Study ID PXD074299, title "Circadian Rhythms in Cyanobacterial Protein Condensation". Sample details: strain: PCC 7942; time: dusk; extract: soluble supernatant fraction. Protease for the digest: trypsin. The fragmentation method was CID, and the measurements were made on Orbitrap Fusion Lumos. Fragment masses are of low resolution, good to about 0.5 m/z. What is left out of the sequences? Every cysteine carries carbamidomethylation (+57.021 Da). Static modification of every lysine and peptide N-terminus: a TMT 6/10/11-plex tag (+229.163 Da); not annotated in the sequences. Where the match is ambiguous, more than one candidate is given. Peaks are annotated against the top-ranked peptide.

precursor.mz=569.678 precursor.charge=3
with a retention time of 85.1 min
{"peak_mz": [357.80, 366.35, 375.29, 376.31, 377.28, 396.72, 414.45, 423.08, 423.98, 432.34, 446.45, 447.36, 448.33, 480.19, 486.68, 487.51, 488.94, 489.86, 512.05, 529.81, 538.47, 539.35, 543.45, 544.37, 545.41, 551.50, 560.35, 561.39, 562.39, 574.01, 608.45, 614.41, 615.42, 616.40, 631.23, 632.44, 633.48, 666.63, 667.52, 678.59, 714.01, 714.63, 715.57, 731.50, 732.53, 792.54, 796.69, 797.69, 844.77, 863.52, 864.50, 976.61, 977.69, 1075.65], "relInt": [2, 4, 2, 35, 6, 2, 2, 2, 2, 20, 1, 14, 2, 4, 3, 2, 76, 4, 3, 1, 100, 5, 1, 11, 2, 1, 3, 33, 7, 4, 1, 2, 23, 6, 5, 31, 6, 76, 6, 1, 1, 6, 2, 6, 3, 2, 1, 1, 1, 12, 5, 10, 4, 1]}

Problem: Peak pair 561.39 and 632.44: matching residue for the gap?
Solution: The spacing comes out at 71.05. That corresponds to alanine (A), residue mass 71.04.

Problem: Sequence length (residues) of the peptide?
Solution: Its length is 12 residues.

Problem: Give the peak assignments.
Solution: 376.31 (y1), 447.36 (y2), 561.39 (y3), 632.44 (y4), 731.50 (y5), 366.35 (y5++), 863.52 (b6), 432.34 (b6++), 976.61 (b7), 488.94 (b7++), 1075.65 (b8), 538.47 (b8++), 574.01 (b9++), 666.63 (b11++), 544.37 (y3-NH3), 615.42 (y4-NH3), 377.28 (y1 iso1), 448.33 (y2 iso1), 545.41 (y3-NH3 iso1), 562.39 (y3 iso1), 616.40 (y4-NH3 iso1), 633.48 (y4 iso1), 732.53 (y5 iso1), 864.50 (b6 iso1), 977.69 (b7 iso1)

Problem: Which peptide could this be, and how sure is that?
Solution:
#1 STLFNALVANAK, probability 0.99

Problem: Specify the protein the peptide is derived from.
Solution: Ribosome-binding ATPase YchF (ychF, Q31QT3), residues 15 to 26.

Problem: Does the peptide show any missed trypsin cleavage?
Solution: Count: 0.